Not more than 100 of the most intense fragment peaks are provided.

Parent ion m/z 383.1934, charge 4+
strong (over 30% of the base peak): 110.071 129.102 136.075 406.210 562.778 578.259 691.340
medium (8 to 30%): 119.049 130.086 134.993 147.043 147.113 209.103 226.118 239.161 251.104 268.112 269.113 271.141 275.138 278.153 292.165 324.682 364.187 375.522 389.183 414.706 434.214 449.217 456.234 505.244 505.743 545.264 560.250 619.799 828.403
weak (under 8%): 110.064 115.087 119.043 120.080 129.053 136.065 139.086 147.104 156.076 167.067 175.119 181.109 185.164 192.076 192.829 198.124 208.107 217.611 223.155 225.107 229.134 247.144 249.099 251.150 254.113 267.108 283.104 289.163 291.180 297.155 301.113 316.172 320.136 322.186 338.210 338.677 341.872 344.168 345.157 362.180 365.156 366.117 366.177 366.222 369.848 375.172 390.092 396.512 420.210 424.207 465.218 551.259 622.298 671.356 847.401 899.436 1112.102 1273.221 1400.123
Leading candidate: YKNPQAHIEGNMK (99%)
Formula: C66H104N20O20S
Precursor mass error: -0.8 ppm
Measured neutral mass: 1528.744 Da
Labelled peaks: 110.071 is H immonium | 129.102 is y1-H2O | 130.086 is y1-NH3 | 136.075 is Y immonium | 147.113 is y1 | 181.109 is AH-CO internal | 198.124 is PQ-CO internal | 209.103 is AH internal | 223.155 is HI-CO internal | 226.118 is PQ internal | 251.150 is HI internal | 275.138 is b2-NH3 | 278.153 is y2 | 283.104 is EGN-H2O internal | 292.165 is b2 | 297.155 is PQA internal | 301.113 is EGN internal | 322.186 is AHI internal | 375.172 is y3-NH3 | 375.522 is y10 3+ | 389.183 is b3-NH3 | 406.210 is b3 | 414.706 is y7 2+ | 420.210 is b7 2+ | 434.214 is PQAH internal | 449.217 is y4 | 456.234 is y12 3+ | 505.244 is y9-H2O 2+ | 505.743 is y9-NH3 2+ | 560.250 is y5-H2O | 562.778 is y10 2+ | 578.259 is y5 | 619.799 is y11 2+ | 691.340 is y6 | 828.403 is y7 | 899.436 is y8

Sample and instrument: Organism: Homo sapiens. Fragmentation | HCD.